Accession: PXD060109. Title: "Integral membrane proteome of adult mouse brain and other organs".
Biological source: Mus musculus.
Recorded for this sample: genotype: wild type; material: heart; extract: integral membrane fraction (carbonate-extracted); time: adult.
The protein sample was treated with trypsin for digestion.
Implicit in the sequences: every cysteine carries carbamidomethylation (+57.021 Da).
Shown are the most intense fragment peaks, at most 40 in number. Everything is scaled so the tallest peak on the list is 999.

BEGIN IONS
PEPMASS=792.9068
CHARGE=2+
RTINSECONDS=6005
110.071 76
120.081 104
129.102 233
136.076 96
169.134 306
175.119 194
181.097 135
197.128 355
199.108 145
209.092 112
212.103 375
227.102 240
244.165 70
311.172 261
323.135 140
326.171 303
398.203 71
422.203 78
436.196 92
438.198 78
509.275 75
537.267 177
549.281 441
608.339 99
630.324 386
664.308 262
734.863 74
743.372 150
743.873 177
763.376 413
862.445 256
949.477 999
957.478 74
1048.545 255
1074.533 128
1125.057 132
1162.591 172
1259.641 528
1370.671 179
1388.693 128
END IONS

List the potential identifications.
VPT(+27.99)PNVSVVDLTCR
Certainty: 0.90

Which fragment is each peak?
169.134  a2+
175.119  y1+
197.128  b2+
199.108  int. PT(+27.99)-CO
209.092  int. PT(+27.99)-H2O
212.103  int. PN
227.102  int. PT(+27.99)
311.172  int. PNV
326.171  b3+
398.203  int. PNVS
436.196  y3+
438.198  int. PT(+27.99)PN
509.275  a5+
537.267  b5+
549.281  y4+
630.324  y11++
664.308  y5+
734.863  y13-NH3++
743.372  y13++
743.873  y13++ 13C
763.376  y6+
862.445  y7+
949.477  y8+
1048.545  y9+
1162.591  y10+
1259.641  y11+
1370.671  y12-H2O+
1388.693  y12+

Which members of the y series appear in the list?
y1, y3, y4, y5, y6, y7, y8, y9, y10, y11, y12 and y13.

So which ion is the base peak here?
m/z 949.477 = y8+; the last 8 residues (SVVDLTCR), charge 1+.

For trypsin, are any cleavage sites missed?
No.

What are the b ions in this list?
b2, b3 and b5.